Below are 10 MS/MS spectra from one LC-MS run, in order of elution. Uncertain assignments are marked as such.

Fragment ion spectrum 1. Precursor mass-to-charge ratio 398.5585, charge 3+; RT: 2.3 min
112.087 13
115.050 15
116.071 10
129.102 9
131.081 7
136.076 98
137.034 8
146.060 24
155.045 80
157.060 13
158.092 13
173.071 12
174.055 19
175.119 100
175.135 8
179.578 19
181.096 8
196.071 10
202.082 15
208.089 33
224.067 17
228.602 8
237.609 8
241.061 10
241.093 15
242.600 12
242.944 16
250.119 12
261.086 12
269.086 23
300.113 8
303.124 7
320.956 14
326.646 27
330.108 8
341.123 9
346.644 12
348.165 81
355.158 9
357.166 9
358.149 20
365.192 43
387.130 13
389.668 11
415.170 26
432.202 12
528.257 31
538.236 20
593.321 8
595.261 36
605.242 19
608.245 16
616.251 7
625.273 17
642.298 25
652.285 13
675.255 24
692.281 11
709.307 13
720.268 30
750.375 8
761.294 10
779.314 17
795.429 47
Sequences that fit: no peptide assigned
Measured neutral mass: 1192.654 Da

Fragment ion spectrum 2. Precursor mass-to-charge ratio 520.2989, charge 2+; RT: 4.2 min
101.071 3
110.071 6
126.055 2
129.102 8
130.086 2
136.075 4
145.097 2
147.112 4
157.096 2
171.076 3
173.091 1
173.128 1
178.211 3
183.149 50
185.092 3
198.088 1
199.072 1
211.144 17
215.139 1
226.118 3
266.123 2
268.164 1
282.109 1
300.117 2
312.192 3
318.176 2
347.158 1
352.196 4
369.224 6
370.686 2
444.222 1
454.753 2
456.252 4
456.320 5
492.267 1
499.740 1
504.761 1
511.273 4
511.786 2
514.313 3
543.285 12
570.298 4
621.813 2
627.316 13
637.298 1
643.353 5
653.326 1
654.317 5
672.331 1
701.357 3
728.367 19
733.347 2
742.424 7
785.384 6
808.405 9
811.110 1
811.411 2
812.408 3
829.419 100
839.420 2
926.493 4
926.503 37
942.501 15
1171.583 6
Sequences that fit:
#1 LPSVENRPK (confidence 80%)
Measured neutral mass: 1038.583 Da
Annotation: y1-H2O 129.102, y1-NH3 130.086, y1 147.112, a2 183.149, b2 211.144, y8-H2O++ 454.753, precursor-NH3++ 511.786, y4 514.313, y5 643.353, y6 742.424, y8 926.503

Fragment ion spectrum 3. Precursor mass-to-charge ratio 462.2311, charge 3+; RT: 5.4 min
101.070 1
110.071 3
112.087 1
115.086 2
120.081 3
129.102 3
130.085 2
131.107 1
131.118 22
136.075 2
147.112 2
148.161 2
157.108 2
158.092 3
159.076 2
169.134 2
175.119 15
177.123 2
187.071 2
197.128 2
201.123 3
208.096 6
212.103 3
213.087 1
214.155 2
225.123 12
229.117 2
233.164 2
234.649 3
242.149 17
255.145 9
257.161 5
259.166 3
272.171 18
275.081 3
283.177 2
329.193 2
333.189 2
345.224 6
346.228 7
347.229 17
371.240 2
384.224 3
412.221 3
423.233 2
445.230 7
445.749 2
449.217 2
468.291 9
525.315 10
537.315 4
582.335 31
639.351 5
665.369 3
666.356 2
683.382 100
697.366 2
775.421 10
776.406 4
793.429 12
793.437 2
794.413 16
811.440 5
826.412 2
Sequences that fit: unidentified
Measured neutral mass: 1383.671 Da
A peptide near this m/z would explain some peaks: LQTGGPVPR [z=2] - y1 175.119, b2 242.149, y2 272.171, y3 371.240, y4 468.291, y5 525.315, y6 582.335, y7 683.382, y8 811.440

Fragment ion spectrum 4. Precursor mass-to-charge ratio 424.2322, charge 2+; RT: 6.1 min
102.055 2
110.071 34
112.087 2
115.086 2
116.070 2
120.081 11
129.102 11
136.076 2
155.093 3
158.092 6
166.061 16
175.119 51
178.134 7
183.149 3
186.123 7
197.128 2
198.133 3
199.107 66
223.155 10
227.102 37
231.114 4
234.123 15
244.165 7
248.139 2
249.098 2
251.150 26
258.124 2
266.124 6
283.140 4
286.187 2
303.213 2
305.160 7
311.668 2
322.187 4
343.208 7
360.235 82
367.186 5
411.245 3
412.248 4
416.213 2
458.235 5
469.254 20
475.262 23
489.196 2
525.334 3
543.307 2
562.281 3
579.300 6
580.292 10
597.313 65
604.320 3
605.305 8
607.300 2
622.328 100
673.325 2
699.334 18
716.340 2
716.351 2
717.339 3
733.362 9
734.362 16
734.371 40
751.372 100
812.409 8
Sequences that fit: no confident match
Measured neutral mass: 846.450 Da

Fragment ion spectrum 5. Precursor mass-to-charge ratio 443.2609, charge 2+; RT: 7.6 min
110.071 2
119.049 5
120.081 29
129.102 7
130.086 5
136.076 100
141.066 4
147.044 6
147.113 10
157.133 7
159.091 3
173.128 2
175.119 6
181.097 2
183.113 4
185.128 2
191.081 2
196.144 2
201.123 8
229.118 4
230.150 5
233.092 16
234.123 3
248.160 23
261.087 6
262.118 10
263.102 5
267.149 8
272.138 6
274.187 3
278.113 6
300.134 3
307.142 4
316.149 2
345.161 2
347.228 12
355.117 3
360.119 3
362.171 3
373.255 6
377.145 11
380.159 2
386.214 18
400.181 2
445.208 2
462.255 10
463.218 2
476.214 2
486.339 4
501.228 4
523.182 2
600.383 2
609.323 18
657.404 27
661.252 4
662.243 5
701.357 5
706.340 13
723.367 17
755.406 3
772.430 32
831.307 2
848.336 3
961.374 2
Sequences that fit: none found
Measured neutral mass: 884.507 Da

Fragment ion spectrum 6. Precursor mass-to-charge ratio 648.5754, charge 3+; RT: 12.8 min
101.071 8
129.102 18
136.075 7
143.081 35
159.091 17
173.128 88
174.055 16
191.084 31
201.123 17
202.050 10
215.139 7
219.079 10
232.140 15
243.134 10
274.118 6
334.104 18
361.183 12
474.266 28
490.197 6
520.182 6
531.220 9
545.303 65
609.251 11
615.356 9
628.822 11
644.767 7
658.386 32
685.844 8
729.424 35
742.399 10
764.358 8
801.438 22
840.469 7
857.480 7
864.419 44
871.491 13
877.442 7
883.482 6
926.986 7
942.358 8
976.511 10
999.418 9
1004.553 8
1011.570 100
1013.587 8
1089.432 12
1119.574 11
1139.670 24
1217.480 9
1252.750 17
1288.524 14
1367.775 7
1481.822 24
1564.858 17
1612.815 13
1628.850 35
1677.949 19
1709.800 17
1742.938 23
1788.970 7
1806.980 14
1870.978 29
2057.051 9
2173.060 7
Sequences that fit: no confident match
Measured neutral mass: 1942.704 Da

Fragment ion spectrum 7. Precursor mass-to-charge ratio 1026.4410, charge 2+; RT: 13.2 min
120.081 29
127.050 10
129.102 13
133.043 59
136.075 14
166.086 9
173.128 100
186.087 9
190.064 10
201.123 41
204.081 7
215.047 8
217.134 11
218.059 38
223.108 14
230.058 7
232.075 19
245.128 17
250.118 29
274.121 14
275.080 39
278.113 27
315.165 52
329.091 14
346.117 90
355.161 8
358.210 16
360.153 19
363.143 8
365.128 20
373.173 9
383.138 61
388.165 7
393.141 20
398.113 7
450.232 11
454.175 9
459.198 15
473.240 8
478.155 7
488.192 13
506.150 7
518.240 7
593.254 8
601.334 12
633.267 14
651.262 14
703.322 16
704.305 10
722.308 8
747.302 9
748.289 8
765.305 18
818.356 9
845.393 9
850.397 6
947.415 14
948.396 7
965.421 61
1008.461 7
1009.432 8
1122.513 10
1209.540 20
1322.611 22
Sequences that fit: unassigned
Measured neutral mass: 2050.867 Da

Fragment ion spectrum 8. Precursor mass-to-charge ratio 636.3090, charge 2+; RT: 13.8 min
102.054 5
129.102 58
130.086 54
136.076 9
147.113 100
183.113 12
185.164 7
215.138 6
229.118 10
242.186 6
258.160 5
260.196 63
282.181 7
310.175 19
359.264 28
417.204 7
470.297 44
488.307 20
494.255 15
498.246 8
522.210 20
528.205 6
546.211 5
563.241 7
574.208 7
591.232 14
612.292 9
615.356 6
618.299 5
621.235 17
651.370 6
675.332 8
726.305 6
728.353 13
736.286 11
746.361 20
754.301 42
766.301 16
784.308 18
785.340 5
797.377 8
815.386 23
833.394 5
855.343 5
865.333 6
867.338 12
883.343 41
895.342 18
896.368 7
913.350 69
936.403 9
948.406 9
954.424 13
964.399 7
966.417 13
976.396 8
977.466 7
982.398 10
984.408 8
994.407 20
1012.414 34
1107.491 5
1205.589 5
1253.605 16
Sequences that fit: no reliable match
Measured neutral mass: 1270.603 Da

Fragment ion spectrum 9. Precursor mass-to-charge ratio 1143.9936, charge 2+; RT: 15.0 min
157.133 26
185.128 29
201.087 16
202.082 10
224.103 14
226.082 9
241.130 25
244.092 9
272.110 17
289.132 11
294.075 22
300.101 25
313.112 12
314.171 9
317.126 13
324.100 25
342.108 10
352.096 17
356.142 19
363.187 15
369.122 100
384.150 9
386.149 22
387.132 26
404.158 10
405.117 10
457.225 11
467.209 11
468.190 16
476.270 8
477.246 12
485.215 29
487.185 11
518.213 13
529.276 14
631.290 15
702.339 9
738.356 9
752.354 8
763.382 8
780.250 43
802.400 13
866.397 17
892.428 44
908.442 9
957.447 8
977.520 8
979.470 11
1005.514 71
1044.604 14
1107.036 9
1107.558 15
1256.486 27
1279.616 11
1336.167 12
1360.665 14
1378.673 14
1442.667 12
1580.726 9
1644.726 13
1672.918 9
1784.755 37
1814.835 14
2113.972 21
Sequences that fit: no confident match
Measured neutral mass: 2285.973 Da

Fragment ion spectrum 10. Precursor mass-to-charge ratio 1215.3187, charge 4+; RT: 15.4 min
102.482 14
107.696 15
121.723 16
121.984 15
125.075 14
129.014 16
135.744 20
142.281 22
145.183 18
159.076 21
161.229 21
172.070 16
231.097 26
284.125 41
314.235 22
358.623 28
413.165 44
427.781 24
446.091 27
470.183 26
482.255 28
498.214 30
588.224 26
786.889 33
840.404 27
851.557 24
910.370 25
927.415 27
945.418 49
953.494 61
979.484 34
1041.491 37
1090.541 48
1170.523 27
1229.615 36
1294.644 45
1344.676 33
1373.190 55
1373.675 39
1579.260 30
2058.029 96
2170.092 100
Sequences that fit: not identified
Measured neutral mass: 4857.246 Da

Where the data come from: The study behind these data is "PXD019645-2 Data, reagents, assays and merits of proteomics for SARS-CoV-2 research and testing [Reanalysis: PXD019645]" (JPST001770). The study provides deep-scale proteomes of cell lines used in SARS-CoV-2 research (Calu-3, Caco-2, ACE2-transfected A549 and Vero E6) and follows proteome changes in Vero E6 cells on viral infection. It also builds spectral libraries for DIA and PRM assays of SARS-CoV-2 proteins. Cell line proteomes, deep-scale with peptide fractionation; LC-MS/MS on an Orbitrap Fusion Lumos; reanalysed with MaxQuant. Digestion was done with trypsin. Instrument used: Orbitrap Fusion Lumos.